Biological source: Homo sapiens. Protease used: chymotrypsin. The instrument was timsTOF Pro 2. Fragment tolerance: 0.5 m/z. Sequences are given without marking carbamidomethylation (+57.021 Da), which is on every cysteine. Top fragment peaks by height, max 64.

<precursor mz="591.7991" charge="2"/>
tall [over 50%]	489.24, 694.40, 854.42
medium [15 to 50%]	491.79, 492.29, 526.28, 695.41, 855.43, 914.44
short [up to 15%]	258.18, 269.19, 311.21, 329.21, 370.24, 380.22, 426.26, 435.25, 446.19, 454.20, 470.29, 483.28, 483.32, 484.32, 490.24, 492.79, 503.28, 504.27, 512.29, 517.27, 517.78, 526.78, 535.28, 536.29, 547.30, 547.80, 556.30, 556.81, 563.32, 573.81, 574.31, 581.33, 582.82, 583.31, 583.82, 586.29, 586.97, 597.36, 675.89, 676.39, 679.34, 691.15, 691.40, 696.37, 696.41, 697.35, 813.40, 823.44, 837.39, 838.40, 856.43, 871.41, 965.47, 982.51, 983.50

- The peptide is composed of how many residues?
  Number of residues: 10.

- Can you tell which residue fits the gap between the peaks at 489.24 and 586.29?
  The residue mass of proline (P) is 97.05, which matches the gap of 97.05.

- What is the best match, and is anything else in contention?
  - AEKCPNLTHL (prob. 99%)

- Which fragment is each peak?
  694.40 -> y6, 854.42 -> y7, 489.24 -> b4, 695.41 -> y6 iso1, 491.79 -> y8²⁺, 855.43 -> y7 iso1, 526.28 -> b9²⁺, 914.44 -> b8, 982.51 -> y8, 370.24 -> y3, 269.19 -> y2, 490.24 -> b4 iso1, 556.30 -> y9²⁺, 586.29 -> b5, 983.50 -> y8 iso1, 329.21 -> b3, 813.40 -> b7, 483.28 -> y4, 582.82 -> prec-H2O²⁺, 837.39 -> y7-NH3, 311.21 -> b3-H2O, 597.36 -> y5, 676.39 -> y6-H2O, 965.47 -> y8-NH3